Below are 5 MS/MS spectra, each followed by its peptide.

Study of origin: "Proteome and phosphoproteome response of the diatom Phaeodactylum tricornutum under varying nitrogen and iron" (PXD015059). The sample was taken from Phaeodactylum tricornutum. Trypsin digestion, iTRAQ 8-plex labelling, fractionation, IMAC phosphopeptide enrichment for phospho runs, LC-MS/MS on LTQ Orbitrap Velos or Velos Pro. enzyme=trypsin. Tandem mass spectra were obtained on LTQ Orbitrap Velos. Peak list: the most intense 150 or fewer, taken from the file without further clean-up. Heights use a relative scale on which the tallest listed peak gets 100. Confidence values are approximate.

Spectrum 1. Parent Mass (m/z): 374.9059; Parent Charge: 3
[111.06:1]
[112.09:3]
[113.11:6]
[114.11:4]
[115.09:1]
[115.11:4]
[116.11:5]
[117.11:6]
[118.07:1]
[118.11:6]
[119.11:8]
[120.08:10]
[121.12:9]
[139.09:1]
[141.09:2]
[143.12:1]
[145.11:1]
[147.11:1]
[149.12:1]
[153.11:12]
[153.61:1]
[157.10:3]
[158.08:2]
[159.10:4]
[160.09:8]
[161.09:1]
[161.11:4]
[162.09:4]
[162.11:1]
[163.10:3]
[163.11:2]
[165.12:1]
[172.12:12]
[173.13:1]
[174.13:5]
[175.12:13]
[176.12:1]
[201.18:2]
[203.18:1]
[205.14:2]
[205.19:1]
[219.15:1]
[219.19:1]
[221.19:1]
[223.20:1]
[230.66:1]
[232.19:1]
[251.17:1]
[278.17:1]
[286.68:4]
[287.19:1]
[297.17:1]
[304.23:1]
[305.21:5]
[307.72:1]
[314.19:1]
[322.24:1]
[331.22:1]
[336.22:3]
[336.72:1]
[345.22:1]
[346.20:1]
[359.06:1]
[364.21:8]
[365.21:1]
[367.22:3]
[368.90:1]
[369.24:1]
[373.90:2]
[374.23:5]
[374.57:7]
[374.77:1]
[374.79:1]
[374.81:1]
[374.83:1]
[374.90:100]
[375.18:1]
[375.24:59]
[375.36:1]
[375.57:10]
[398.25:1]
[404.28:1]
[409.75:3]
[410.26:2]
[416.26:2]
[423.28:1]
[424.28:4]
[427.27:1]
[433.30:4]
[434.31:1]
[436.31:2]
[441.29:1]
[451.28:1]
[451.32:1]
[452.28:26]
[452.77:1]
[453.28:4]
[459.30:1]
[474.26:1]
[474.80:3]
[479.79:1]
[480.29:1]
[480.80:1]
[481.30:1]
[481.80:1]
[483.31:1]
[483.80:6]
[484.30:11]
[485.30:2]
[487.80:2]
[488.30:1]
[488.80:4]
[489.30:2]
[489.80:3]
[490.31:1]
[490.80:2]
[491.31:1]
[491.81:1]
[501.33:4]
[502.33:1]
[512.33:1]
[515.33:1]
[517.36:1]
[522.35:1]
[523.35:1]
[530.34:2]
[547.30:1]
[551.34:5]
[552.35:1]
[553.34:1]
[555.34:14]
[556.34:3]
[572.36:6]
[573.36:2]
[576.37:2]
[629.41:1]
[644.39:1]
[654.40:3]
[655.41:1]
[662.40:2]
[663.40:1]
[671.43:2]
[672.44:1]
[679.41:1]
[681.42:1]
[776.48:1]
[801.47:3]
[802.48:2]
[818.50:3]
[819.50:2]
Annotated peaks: 175.12 -> y1 +R, 331.22 -> y2 +R, 501.33 -> y4 +GI, 251.17 -> y4^2+, 572.36 -> y5 +A, 286.68 -> y5^2+, 671.43 -> y6 +V, 336.22 -> y6^2+, 452.28 -> b1 +(itraq8)-F, 551.34 -> b2 +V, 679.41 -> b4 +AG, 474.80 -> b6^2+ +IR, 314.19 -> y2-17, 427.27 -> y3-17, 484.30 -> y4-17, 555.34 -> y5-17, 278.17 -> y5-17^2+, 654.40 -> y6-17, 424.28 -> a1, 523.35 -> a2, 368.90 -> prec-18^3+, 374.90 -> prec^3+, 398.25 -> int AGIR, 112.09 -> R-17 immonium, 113.11 -> reporter, 114.11 -> reporter, 115.11 -> reporter, 116.11 -> reporter, 117.11 -> reporter, 118.11 -> reporter, 119.11 -> reporter, 121.12 -> reporter, 176.12 -> y1 iso1, 287.19 -> y5^2+ iso1, 336.72 -> y6^2+ iso1, 369.24 -> prec-18^3+ iso1, 375.24 -> prec^3+ iso1, 375.57 -> prec^3+ iso2, 453.28 -> b1 iso1, 485.30 -> y4-17 iso1, 502.33 -> y4 iso1, 552.35 -> b2 iso1, 556.34 -> y5-17 iso1, 573.36 -> y5 iso1, 655.41 -> y6-17 iso1, 672.44 -> y6 iso1
Candidates:
1) (itraq8)-FVAGIRR: near certain
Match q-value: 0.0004

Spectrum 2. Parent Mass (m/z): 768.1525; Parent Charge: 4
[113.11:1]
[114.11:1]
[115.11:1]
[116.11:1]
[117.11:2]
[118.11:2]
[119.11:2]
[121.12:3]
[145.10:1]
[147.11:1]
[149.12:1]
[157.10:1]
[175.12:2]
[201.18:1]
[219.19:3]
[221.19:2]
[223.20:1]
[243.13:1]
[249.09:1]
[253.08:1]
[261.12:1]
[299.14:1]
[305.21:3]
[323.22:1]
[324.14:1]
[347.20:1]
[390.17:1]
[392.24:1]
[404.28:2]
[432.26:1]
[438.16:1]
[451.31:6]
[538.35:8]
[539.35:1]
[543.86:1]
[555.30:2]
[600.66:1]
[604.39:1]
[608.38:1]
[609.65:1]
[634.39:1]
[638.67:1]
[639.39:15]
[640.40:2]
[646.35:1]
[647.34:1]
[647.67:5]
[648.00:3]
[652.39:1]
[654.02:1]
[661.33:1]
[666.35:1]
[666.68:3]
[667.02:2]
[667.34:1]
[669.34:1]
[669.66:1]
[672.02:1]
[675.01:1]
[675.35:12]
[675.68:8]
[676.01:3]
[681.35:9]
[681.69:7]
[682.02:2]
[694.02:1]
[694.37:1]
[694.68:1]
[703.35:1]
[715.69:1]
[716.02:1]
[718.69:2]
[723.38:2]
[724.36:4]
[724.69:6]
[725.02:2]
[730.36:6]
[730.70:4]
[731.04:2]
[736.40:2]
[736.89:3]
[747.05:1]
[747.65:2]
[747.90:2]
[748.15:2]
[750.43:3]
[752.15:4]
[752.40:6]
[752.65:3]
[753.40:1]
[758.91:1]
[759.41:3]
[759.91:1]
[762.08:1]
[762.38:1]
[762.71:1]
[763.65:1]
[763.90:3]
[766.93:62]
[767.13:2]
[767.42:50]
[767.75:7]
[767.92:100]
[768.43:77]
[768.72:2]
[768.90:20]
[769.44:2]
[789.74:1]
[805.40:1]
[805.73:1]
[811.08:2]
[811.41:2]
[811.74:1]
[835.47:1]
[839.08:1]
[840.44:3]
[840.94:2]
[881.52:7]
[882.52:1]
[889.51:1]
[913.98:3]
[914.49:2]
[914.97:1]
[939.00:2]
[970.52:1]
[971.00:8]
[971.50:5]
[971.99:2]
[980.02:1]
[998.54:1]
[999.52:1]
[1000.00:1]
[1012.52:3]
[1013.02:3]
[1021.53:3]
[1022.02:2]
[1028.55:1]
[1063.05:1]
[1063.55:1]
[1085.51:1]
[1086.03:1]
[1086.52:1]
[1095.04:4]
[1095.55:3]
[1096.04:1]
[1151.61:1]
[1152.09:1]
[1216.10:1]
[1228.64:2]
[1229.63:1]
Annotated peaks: 451.31 -> y1 +K(itraq8), 538.35 -> y2 +S, 639.39 -> y3 +T, 881.52 -> y5 +LE, 1028.55 -> y6 +M(ox), 404.28 -> b1 +(itraq8)-V, 543.86 -> b4^2+ +K(itraq8)HL, 608.38 -> b5^2+ +E, 840.44 -> b9^2+, 913.98 -> b10^2+ +F, 609.65 -> b10^3+, 971.00 -> b11^2+ +N, 647.67 -> b11^3+, 1021.53 -> b12^2+ +T, 681.35 -> b12^3+, 1095.04 -> b13^2+ +M(ox), 730.36 -> b13^3+, 1216.10 -> b15^2+ +LE, 811.08 -> b15^3+, 750.43 -> y4-18, 432.26 -> y5-18^2+, 1012.52 -> b12-18^2+, 1086.03 -> b13-18^2+, 752.15 -> prec-64^4+, 763.65 -> prec-18^4+, 763.90 -> prec-17^4+, 243.13 -> int LE, 249.09 -> int TM(ox), 261.12 -> int M(ox)L, 390.17 -> int M(ox)LE, 113.11 -> reporter, 114.11 -> reporter, 115.11 -> reporter, 116.11 -> reporter, 117.11 -> reporter, 118.11 -> reporter, 119.11 -> reporter, 121.12 -> reporter, 539.35 -> y2 iso1, 640.40 -> y3 iso1, 648.00 -> b11^3+ iso1, 681.69 -> b12^3+ iso1, 682.02 -> b12^3+ iso2, 730.70 -> b13^3+ iso1, 731.04 -> b13^3+ iso2, 752.40 -> prec-64^4+ iso1, 752.65 -> prec-64^4+ iso2, 840.94 -> b9^2+ iso1, 882.52 -> y5 iso1, 971.50 -> b11^2+ iso1, 1013.02 -> b12-18^2+ iso1, 1022.02 -> b12^2+ iso1, 1086.52 -> b13-18^2+ iso1, 1095.55 -> b13^2+ iso1, 1096.04 -> b13^2+ iso2
Candidates:
1) (itraq8)-VK(itraq8)HLESM(ox)DDFNTM(ox)LETSK(itraq8): near certain
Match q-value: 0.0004

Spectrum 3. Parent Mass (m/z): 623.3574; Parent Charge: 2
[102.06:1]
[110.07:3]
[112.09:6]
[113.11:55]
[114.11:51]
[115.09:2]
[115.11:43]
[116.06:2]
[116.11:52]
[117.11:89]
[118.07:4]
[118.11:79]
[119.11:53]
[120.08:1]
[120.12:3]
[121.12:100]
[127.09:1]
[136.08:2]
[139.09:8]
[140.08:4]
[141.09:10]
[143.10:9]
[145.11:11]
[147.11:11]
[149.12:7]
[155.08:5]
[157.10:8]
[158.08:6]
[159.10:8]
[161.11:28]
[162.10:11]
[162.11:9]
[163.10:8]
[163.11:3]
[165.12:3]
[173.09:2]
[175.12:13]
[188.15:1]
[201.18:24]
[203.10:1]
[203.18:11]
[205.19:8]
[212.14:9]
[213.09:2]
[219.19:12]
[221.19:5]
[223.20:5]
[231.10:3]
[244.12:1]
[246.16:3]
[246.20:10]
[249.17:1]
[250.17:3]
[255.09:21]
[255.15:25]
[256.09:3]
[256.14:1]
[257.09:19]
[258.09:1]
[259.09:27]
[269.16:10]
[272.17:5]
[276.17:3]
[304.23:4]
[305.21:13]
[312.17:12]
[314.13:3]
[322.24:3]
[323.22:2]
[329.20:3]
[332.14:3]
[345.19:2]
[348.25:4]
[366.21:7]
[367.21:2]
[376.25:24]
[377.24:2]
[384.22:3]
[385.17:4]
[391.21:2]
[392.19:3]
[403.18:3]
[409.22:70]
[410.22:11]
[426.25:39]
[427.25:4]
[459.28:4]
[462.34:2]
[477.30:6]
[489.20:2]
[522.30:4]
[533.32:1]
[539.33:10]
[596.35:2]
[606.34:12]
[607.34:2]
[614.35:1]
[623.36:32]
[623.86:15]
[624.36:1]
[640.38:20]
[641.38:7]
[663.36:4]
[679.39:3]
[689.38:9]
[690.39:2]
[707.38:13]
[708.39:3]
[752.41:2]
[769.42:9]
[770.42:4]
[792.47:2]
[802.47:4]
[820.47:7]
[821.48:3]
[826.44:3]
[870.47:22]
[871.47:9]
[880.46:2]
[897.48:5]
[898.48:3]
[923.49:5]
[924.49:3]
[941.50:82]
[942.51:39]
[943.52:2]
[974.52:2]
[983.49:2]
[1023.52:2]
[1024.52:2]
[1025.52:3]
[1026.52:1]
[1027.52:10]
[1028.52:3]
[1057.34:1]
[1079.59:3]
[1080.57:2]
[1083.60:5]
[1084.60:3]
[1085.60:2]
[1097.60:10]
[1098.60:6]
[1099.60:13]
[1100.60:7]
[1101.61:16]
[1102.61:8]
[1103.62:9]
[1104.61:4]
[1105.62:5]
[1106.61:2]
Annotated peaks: 175.12 -> y1 +R, 272.17 -> y2 +P, 329.20 -> y3 +G, 426.25 -> y4 +P, 539.33 -> y5 +L, 640.38 -> y6 +T, 769.42 -> y7 +E, 870.47 -> y8 +T, 376.25 -> b1 +(itraq8)-A, 477.30 -> b2 +T, 606.34 -> b3 +E, 707.38 -> b4 +T, 820.47 -> b5 +L, 255.15 -> y2-17, 312.17 -> y3-17, 409.22 -> y4-17, 522.30 -> y5-17, 459.28 -> b2-18, 689.38 -> b4-18, 802.47 -> b5-18, 348.25 -> a1, 792.47 -> a5, 614.35 -> prec-18^2+, 623.36 -> prec^2+, 314.13 -> int TET-18, 332.14 -> int TET, 102.06 -> E immonium, 112.09 -> R-17 immonium, 305.21 -> tag ion, 113.11 -> reporter, 114.11 -> reporter, 115.11 -> reporter, 116.11 -> reporter, 117.11 -> reporter, 118.11 -> reporter, 119.11 -> reporter, 120.12 -> reporter, 121.12 -> reporter, 410.22 -> y4-17 iso1, 427.25 -> y4 iso1, 607.34 -> b3 iso1, 623.86 -> prec^2+ iso1, 624.36 -> prec^2+ iso2, 641.38 -> y6 iso1, 708.39 -> b4 iso1, 821.48 -> b5 iso1, 871.47 -> y8 iso1
Candidates:
1) (itraq8)-ATETLPGPR: near certain
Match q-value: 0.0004

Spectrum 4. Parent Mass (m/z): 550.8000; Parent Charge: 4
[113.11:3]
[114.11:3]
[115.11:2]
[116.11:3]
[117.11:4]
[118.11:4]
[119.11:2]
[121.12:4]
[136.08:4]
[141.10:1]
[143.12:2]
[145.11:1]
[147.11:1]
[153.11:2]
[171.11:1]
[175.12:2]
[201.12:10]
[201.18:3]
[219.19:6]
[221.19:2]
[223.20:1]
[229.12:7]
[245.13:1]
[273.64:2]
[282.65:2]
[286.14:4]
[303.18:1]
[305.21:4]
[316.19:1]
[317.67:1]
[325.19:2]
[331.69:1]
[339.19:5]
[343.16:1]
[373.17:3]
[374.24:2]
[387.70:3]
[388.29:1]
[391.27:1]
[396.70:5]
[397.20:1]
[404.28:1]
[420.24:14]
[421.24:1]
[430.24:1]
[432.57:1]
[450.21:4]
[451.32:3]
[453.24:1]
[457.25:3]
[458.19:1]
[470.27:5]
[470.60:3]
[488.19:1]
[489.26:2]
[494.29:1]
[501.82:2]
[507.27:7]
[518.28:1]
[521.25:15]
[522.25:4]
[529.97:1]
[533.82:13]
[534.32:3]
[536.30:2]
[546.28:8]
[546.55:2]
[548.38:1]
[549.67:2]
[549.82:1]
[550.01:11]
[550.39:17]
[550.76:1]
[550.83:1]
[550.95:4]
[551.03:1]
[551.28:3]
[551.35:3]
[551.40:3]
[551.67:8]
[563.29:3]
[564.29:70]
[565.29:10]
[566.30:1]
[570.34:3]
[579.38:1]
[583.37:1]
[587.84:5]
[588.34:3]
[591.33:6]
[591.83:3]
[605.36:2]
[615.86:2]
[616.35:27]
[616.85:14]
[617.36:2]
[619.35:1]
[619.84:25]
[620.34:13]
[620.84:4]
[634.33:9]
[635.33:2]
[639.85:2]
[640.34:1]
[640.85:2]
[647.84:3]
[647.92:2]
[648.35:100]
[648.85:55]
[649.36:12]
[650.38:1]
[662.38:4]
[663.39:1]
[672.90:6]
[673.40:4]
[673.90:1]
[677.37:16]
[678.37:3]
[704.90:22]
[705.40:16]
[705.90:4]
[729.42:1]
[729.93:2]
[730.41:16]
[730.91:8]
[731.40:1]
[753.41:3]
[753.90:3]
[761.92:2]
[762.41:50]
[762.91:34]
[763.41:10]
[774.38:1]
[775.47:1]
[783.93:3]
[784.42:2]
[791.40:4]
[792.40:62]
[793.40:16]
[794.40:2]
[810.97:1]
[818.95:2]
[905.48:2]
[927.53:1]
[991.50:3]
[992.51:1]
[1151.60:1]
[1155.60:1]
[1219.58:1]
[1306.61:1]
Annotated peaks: 175.12 -> y1 +R, 303.18 -> y2 +Q, 450.21 -> y3 +M(ox), 521.25 -> y4 +A, 634.33 -> y5 +L, 317.67 -> y5^2+, 533.82 -> y6^2+ +K(itraq8), 591.33 -> y7^2+ +D, 619.84 -> y8^2+ +G, 648.35 -> y9^2+ +G, 432.57 -> y9^3+, 704.90 -> y10^2+ +L, 470.27 -> y10^3+, 762.41 -> y11^2+ +D, 818.95 -> y12^2+ +I, 420.24 -> b1 +(itraq8)-D, 507.27 -> b2 +S, 564.29 -> b3 +G, 677.37 -> b4 +I, 792.40 -> b5 +D, 905.48 -> b6 +L, 783.93 -> b10^2+, 457.25 -> y4-64, 501.82 -> y6-64^2+, 587.84 -> y8-64^2+, 616.35 -> y9-64^2+, 639.85 -> y9-17^2+, 672.90 -> y10-64^2+, 730.41 -> y11-64^2+, 753.41 -> y11-18^2+, 753.90 -> y11-17^2+, 489.26 -> b2-18, 546.28 -> b3-18, 536.30 -> a3, 546.55 -> prec-17^4+, 143.12 -> int GI-28, 171.11 -> int GI, 201.12 -> int ID-28, 229.12 -> int ID, 286.14 -> int GID, 343.16 -> int DLGG, 373.17 -> int SGID, 605.36 -> int GDK(itraq8), 662.38 -> int GGDK(itraq8), 305.21 -> tag ion, 113.11 -> reporter, 114.11 -> reporter, 115.11 -> reporter, 116.11 -> reporter, 117.11 -> reporter, 118.11 -> reporter, 119.11 -> reporter, 121.12 -> reporter, 421.24 -> b1 iso1, 470.60 -> y10^3+ iso1, 522.25 -> y4 iso1, 534.32 -> y6^2+ iso1, 565.29 -> b3 iso1, 566.30 -> b3 iso2, 588.34 -> y8-64^2+ iso1, 591.83 -> y7^2+ iso1, 616.85 -> y9-64^2+ iso1, 617.36 -> y9-64^2+ iso2, 620.34 -> y8^2+ iso1, 620.84 -> y8^2+ iso2, 635.33 -> y5 iso1, 640.34 -> y9-17^2+ iso1, 648.85 -> y9^2+ iso1, 649.36 -> y9^2+ iso2, 673.40 -> y10-64^2+ iso1, 673.90 -> y10-64^2+ iso2, 678.37 -> b4 iso1, 705.40 -> y10^2+ iso1, 705.90 -> y10^2+ iso2, 730.91 -> y11-64^2+ iso1, 762.91 -> y11^2+ iso1, 763.41 -> y11^2+ iso2, 793.40 -> b5 iso1, 794.40 -> b5 iso2
Candidates:
1) (itraq8)-DSGIDLGGDK(itraq8)LAM(ox)QR: near certain
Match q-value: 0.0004

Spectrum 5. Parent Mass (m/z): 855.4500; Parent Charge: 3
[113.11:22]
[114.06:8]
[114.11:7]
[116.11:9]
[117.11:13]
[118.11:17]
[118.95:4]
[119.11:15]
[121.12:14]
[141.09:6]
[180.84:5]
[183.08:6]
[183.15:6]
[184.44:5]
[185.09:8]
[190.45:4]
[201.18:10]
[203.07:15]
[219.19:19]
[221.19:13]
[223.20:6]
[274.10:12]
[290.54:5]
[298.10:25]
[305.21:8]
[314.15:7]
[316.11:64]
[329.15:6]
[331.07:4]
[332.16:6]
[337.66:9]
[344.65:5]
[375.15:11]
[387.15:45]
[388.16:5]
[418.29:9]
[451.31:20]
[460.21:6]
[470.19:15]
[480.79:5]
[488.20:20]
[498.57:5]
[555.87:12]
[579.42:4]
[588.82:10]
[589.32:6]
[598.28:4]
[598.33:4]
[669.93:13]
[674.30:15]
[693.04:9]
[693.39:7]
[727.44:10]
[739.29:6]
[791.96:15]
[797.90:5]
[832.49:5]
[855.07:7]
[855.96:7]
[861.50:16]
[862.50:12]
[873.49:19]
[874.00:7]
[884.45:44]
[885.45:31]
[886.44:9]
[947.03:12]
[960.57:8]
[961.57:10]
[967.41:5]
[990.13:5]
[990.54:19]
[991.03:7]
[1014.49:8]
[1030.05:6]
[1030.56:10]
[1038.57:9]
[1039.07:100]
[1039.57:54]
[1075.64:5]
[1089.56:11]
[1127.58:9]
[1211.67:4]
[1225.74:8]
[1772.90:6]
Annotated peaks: 451.31 -> y1 +K(itraq8), 555.87 -> y4^2+ +NLK(itraq8), 669.93 -> y6^2+ +ID, 727.44 -> y7^2+ +D, 791.96 -> y8^2+ +E, 873.49 -> y9^2+ +Y, 947.03 -> y10^2+ +F, 990.54 -> y11^2+ +S, 1039.07 -> y12^2+ +P, 316.11 -> b3 +(ac)-ASD, 387.15 -> b4 +A, 488.20 -> b5 +T, 1030.56 -> y12-17^2+, 183.08 -> b2-18, 298.10 -> b3-18, 470.19 -> b5-18, 185.09 -> int PS, 203.07 -> int SD, 274.10 -> int SDA, 314.15 -> int PSF-18, 332.16 -> int PSF, 375.15 -> int SDAT, 739.29 -> int PSFYED, 305.21 -> tag ion, 113.11 -> reporter, 114.11 -> reporter, 116.11 -> reporter, 117.11 -> reporter, 118.11 -> reporter, 119.11 -> reporter, 121.12 -> reporter, 388.16 -> b4 iso1, 874.00 -> y9^2+ iso1, 1039.57 -> y12^2+ iso1
Candidates:
1) (ac)-ASDATPSFYEDIDNLK(itraq8)K(itraq8): near certain
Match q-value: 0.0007